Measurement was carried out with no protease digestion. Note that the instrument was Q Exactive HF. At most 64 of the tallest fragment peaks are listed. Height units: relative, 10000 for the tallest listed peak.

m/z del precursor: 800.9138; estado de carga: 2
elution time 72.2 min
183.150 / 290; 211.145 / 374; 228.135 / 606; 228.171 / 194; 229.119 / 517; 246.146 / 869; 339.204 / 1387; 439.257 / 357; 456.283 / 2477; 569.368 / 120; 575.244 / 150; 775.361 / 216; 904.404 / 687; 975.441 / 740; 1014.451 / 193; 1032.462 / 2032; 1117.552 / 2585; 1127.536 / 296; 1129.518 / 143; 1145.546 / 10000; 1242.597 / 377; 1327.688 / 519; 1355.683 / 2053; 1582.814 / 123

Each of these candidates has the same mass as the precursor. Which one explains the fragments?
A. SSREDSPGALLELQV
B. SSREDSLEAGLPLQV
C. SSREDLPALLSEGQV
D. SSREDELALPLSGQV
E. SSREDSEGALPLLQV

The answer is B.

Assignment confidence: secure
Marked peaks: 1145.55 b11, 1117.55 a11, 456.28 y4, 1355.68 b13, 1032.46 b10, 339.20 internal PLQ, 246.15 y2, 975.44 b9, 904.40 b8, 228.14 y2-H2O, 1327.69 a13, 229.12 y2-NH3, 1242.60 b12, 211.15 internal LP, 439.26 y4-NH3, 1127.54 b11-H2O, 183.15 internal LP-CO, 775.36 b7, 1014.45 b10-H2O, 575.24 b5, 569.37 y5